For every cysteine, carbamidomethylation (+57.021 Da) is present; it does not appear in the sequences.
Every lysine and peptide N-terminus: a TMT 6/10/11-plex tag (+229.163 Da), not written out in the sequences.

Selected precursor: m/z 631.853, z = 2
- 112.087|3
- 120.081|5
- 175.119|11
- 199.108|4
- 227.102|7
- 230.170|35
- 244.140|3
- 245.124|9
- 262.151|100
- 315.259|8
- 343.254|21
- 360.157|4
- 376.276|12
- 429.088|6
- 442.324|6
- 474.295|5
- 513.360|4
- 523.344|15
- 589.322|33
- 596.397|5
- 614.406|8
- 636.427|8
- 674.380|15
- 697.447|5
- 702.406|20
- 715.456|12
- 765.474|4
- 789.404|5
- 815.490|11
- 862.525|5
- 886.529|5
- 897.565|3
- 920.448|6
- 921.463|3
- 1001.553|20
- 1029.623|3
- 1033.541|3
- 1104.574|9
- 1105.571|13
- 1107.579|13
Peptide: LMDLLADSR - confident, 99%
Mods: only the fixed ones
Matched intensity: 67%
Measured neutral mass: 1261.691 Da
Ion assignments: y1 +R = 175.119 | y2 +S = 262.151 | y6 = 674.380 | y7 +D = 789.404 | y8 +M = 920.448 | b1 +L = 343.254 | b2 +M = 474.295 | b3 +D = 589.322 | b4 +L = 702.406 | b5 +L = 815.490 | b6 +A = 886.529 | b7 +D = 1001.553 | y2-18 = 244.140 | y2-17 = 245.124 | a1 = 315.259 | MDL internal = 360.157 | imm. R-17 = 112.087 | cleaved tag = 230.170

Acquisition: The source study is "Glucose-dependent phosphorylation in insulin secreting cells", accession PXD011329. Organism: Rattus norvegicus. Enzyme used for proteolysis: trypsin. These spectra were measured on LTQ Orbitrap Elite.